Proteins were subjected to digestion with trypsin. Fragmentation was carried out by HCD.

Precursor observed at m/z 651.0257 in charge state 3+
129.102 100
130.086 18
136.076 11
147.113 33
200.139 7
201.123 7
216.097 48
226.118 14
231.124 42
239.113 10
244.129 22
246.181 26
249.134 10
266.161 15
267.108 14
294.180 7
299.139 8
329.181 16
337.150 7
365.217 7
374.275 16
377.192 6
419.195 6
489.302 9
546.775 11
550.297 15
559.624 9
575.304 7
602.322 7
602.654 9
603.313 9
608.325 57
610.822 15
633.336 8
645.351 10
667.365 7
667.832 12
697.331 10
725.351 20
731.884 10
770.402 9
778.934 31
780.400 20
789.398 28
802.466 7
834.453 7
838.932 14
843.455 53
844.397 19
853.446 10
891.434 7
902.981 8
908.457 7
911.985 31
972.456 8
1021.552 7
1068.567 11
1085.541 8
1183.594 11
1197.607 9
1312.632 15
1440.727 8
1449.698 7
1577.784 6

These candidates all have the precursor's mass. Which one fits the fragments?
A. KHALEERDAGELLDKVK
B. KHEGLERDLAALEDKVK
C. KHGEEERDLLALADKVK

KHEGLERDLAALEDKVK, choice B. Series b and y, matched ions: 12 for A, 17 for B and 12 for C.

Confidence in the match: 0.99
Fragment assignments:
mz,ion
129.102,y1-H2O
130.086,y1-NH3
147.113,y1
246.181,y2
249.134,b2-NH3
266.161,b2
374.275,y3
377.192,b3-H2O
489.302,y4
575.304,b10++
608.325,y16+++
610.822,b11++
645.351,p-NH3+++
667.365,b12++
731.884,b13++
778.934,y14++
780.400,b14-H2O++
789.398,b14++
802.466,y7
834.453,y15-H2O++
843.455,y15++
853.446,b15++
902.981,b16++
911.985,y16++
1577.784,b14